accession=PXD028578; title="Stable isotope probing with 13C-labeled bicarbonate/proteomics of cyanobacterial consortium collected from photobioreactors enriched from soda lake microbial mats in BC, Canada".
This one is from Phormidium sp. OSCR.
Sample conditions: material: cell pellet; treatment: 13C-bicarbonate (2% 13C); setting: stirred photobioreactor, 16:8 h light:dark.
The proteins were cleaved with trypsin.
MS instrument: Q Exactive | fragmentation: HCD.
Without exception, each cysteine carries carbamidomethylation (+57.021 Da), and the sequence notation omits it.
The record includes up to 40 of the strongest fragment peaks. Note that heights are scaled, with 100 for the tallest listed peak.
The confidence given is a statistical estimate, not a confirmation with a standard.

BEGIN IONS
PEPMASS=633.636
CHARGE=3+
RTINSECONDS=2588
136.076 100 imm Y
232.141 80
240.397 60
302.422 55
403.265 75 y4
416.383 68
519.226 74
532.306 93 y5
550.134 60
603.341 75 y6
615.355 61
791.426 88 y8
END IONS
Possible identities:
1) TTQM[+15.9949]QGPNYASTAEGKAK [tentative]